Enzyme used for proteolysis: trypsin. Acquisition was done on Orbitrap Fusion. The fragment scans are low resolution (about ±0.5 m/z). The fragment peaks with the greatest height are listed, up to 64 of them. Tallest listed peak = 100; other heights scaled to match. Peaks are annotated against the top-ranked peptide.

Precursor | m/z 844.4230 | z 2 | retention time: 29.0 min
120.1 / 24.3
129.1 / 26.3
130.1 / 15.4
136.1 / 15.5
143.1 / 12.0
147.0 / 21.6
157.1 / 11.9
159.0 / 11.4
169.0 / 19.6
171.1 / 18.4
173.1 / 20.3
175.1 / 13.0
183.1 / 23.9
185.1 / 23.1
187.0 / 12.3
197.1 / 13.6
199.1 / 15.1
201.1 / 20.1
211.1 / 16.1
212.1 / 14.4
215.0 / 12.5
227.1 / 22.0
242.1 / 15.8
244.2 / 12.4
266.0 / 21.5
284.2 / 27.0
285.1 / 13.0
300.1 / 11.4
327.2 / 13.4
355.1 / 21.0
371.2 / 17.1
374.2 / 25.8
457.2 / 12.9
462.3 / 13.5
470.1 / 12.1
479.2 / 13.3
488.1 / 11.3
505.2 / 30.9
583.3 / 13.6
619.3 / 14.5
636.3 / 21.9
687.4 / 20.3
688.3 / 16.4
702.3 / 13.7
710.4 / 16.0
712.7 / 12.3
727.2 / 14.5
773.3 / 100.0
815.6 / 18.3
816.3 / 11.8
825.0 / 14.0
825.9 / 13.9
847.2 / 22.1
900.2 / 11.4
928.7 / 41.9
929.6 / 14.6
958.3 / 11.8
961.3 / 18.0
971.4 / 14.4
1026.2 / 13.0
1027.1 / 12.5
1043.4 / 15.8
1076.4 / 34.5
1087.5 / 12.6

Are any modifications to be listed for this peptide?
No reportable modification.

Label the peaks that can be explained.
129.1 -> y1-H2O; 143.1 -> a2; 147.0 -> y1; 171.1 -> b2; 242.1 -> y2-H2O; 266.0 -> b3-H2O; 284.2 -> b3; 327.2 -> a4; 355.1 -> b4; 374.2 -> y3; 505.2 -> y4; 636.3 -> y5; 727.2 -> b7; 961.3 -> y8; 1076.4 -> y9

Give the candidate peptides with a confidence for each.
LGIAEQDDPLMMNLK (confident)

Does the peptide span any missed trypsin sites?
Zero missed sites.

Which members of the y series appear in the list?
y1, y3, y4, y5, y8 and y9.

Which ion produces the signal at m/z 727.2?
Peak m/z 727.2 -> b7: the first 7 residues (LGIAEQD), charge 1+.

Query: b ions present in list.
b2, b3, b4 and b7.